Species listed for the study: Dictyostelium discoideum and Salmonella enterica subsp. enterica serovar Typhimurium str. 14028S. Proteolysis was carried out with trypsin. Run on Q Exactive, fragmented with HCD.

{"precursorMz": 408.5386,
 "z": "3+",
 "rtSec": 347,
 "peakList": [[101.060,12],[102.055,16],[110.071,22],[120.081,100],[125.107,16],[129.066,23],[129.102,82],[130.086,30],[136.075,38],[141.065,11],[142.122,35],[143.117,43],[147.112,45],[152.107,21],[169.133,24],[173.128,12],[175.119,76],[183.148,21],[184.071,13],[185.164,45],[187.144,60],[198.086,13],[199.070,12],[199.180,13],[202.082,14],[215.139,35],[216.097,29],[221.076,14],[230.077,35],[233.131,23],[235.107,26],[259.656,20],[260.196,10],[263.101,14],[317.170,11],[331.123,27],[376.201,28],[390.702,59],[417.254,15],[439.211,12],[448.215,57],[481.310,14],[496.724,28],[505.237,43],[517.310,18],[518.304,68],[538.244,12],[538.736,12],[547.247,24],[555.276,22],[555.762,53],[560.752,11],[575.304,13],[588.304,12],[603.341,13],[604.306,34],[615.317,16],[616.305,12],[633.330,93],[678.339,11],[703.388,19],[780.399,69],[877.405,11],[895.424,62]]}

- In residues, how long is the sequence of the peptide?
  The peptide has 10 residues.

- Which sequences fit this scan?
  1) LTNDFDTNKR (near certain)

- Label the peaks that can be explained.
  Imm-F 120.08; y1 175.12; a2 187.14; internal TN-18 198.09; internal ND-28 202.08; b2 215.14; internal TN 216.10; internal ND 230.08; internal DF-28 235.11; y4(2+) 259.66; internal DF 263.10; y5(2+) 317.17; internal TND 331.12; y6(2+) 390.70; y3 417.25; y7-18(2+) 439.21; y7(2+) 448.22; y8-17(2+) 496.72; y8(2+) 505.24; y4 518.30; y9-17(2+) 547.25; y9(2+) 555.76; y5-18 615.32; y5-17 616.31; y5 633.33; y6 780.40; y7 895.42

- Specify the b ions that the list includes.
  b2.

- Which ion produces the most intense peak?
  m/z 120.081 is labelled Imm-F, which refers to the immonium ion of phenylalanine.

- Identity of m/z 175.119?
  m/z 175.119 is assigned as y1, that is, the last residue (R), charge 1+.